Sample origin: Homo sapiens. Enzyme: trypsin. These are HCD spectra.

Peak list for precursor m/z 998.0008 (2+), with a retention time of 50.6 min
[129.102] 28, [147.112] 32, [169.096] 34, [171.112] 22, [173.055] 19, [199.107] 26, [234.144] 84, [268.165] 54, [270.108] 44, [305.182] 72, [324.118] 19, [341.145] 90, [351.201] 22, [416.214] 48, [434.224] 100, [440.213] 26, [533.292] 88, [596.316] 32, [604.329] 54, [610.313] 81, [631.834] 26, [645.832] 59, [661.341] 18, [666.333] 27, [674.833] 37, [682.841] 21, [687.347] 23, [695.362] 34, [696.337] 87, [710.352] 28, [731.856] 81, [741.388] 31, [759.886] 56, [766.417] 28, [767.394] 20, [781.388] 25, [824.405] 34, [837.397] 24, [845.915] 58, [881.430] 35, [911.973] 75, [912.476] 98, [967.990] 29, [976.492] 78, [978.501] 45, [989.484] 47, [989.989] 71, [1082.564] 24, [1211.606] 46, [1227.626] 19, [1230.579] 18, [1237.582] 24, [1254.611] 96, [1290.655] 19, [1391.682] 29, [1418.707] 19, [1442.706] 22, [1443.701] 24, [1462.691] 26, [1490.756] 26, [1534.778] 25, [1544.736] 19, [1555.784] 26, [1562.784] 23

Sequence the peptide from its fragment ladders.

The 2+ precursor at m/z 998.0008 corresponds to a neutral mass of 1993.987 Da.

Reading from the C-terminal end, the y series starts at water plus a proton (19.018):
y1 147.112: +128.094 = K
y2 234.144: +87.032 = S
y3 305.182: +71.038 = A
y4 434.224: +129.042 = E
y5 533.292: +99.068 = V
y6 604.329: +71.037 = A
y7 741.388: +137.059 = H
y? 1442.706: +701.318 = a gap that this step does not resolve
y? 1555.784: +113.078 = L/I
The last y ion falls 439.21 short of MH+, which corresponds to a gap that this step does not resolve

b ions read from the N-terminal end; the starting point is a proton (1.007):
b? 173.055: +172.048 = a gap that fits D + G (order open)
b? 270.108: +97.053 = P
b? 341.145: +71.037 = A
b? 440.213: +99.068 = V
b? 610.313: +170.100 = a gap that fits A + V, or G + L/I (order open)
b? 766.417: +156.104 = R
b? 978.501: +212.084 = a gap that fits D + P (order open)
b? 1254.611: +276.110 = a gap that fits E + F (order open)
b? 1391.682: +137.071 = H

From b 610.313, y 1442.706 and the neutral mass: 57.02 = G

These singly charged ions give only part of the sequence: [172.048 Da]PAVLGR[212.084 Da][276.110 Da]HAVEASK. L stands for leucine or isoleucine, which have the same mass.

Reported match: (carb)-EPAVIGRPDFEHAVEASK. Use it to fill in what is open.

Gap 172.048 -> (carb)-E (172.048)
Gap 212.084 -> PD (212.080)
Gap 276.110 -> FE (276.111)
Its calculated mass is 1993.986 Da, and the precursor gives 1993.987.

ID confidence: 0.99
Fragment matches: 129.102 y1-H2O, 147.112 y1, 169.096 int PA, 171.112 int AV, 173.055 b1, 234.144 y2, 268.165 int PAV, 270.108 b2, 305.182 y3, 341.145 b3, 416.214 y4-H2O, 434.224 y4, 440.213 b4, 533.292 y5, 604.329 y6, 610.313 b6, 696.337 b12^2, 731.856 b13^2, 741.388 y7, 766.417 b7, 781.388 b14^2, 837.397 b15-NH3^2, 845.915 b15^2, 881.430 b16^2, 911.973 y17^2, 912.476 y17^2 M+1, 978.501 b9, 989.484 precursor-NH3^2, 989.989 precursor-NH3^2 M+1, 1237.582 b11-NH3, 1254.611 b11, 1391.682 b12, 1442.706 y13, 1443.701 y13 M+1, 1462.691 b13, 1544.736 b14-NH3, 1555.784 y14